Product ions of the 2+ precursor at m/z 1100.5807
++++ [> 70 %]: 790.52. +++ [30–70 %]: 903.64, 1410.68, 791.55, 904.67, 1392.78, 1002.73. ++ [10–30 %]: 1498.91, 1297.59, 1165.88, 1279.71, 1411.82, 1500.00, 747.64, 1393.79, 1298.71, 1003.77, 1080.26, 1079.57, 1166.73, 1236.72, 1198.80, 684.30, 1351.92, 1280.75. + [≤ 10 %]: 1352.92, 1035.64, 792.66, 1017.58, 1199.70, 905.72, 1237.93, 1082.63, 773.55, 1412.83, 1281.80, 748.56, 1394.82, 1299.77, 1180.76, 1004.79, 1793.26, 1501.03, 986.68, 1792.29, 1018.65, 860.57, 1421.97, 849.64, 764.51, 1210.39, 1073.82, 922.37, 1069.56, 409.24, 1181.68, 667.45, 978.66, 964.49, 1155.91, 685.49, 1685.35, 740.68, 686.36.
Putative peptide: no reliable match

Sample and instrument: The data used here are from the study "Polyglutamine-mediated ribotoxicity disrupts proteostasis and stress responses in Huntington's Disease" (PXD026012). The study covers Homo sapiens and Mus musculus. The study asks how polyglutamine-expanded huntingtin disrupts translation, leading to ribosome pausing, collisions and eIF5A depletion in Huntington's disease models. Proteomics was done on isolated polysomes, including RNase-digested polysomes, and on detergent-resistant aggregate fractions from HD mouse brain and cultured cells. Conditions of this sample: method: CID, ion trap MS/MS peak list (MaxQuant). The peptides result from digestion with trypsin. Fragment masses are of low resolution, good to about 0.5 m/z.